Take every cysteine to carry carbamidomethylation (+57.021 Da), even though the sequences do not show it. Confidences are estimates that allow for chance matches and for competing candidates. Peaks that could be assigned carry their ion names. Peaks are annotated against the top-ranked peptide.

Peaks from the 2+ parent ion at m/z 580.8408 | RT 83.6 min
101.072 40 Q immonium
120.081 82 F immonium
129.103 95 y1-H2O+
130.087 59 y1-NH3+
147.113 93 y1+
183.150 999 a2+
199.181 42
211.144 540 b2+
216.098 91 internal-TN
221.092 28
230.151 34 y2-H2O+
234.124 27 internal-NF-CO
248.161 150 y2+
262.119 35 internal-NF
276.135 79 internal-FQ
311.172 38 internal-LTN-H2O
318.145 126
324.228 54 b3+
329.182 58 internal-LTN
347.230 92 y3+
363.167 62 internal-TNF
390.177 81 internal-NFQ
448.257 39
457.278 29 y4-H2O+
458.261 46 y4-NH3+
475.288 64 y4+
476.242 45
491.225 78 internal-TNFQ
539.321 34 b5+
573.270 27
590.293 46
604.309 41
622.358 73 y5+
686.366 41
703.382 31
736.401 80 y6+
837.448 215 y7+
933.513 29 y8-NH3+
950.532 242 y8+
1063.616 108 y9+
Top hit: PLLTNFQVTK - highly likely, 90%
Modified residues: none
Precursor error: +6.0 ppm
Matched intensity: 89%
Precursor neutral mass: 1159.667 Da

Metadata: Species: Homo sapiens. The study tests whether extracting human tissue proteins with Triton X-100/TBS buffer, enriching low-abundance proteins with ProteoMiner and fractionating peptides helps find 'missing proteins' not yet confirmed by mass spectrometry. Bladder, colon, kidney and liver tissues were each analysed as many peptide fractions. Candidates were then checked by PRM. The method of fragmentation was HCD.